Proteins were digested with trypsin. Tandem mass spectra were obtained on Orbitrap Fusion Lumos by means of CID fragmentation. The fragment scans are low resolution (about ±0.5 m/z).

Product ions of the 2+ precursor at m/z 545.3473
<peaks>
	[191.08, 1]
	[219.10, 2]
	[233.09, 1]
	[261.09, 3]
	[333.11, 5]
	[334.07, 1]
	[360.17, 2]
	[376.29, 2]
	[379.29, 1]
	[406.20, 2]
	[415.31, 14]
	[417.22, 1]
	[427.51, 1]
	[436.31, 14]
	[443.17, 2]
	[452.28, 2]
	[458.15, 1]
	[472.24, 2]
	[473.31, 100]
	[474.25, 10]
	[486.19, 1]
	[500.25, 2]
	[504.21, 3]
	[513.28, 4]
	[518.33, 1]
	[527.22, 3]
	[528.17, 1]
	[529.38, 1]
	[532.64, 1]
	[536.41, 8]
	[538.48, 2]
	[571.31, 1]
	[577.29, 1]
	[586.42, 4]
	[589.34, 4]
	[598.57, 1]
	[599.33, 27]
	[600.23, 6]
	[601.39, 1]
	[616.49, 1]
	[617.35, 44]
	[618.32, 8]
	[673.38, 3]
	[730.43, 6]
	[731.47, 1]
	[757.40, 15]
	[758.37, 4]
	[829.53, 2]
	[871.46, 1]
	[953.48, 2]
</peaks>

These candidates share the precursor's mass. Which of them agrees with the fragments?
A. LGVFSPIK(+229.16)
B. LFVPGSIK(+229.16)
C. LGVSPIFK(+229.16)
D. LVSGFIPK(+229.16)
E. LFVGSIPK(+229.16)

Choice E, LFVGSIPK(+229.16). The counts of b and y ions that match are 6 for A, 7 for B, 1 for C, 5 for D and 12 for E.

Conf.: 99%
Peak assignments:
b2: 261.09
y6^2: 415.31
y2: 473.31
y2 isotope: 474.25
b5: 504.21
parent-18^2: 536.41
y3: 586.42
a6: 589.34
b6-18: 599.33
b6-18 isotope: 600.23
b6: 617.35
b6 isotope: 618.32
y4: 673.38
y5: 730.43
y5 isotope: 731.47